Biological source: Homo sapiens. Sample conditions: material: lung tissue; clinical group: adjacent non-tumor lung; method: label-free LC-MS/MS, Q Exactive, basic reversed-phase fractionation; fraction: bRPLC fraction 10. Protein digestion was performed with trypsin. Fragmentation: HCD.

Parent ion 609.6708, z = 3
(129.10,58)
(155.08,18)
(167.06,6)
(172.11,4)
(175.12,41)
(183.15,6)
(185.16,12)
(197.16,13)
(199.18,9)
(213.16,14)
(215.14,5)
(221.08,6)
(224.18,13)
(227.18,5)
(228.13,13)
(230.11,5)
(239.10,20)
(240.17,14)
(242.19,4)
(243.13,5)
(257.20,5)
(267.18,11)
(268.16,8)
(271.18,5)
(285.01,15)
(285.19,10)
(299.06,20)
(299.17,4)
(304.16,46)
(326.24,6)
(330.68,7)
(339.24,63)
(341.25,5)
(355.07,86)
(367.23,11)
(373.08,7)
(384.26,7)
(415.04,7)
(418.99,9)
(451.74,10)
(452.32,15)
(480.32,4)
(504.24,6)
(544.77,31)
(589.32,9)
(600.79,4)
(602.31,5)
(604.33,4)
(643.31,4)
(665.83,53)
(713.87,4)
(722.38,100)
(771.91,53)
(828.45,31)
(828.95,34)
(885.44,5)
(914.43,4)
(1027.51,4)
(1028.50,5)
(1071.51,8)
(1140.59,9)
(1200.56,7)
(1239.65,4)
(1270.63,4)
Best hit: [Carbamyl]-KLVILEGELERAEER [0.99]
Mods: carbamylation on the N-terminus; Molecular formula: C78H135N23O27; Calculated monoisotopic mass: 1825.9898 Da; Mass error: +0.4 ppm; Matched intensity: 56%; Cleavages seen: 10 of 14; Stretches of unproven order: L5-E6, G7-E8, L9-E10, A12-E13
Interpreted peaks: 172.11 -> b1; 175.12 -> y1; 185.16 -> internal LV-CO; 199.18 -> internal IL-CO; 213.16 -> internal LV; 215.14 -> internal LE-CO; 227.18 -> internal IL; 240.17 -> b4-H2O++; 243.13 -> internal LE; 257.20 -> a2; 267.18 -> b2-H2O; 268.16 -> b2-NH3; 285.19 -> b2; 304.16 -> y2; 326.24 -> internal LVI; 330.68 -> y5++; 367.23 -> b3-NH3; 384.26 -> b3; 451.74 -> y7++; 480.32 -> b4-NH3; 504.24 -> y4; 544.77 -> y9++; 643.31 -> y5-NH3; 665.83 -> y11++; 722.38 -> y12++; 771.91 -> y13++; 828.45 -> y14++; 828.95 -> y14++ iso1; 885.44 -> y7-NH3; 1071.51 -> y9-NH3; 1200.56 -> y10-NH3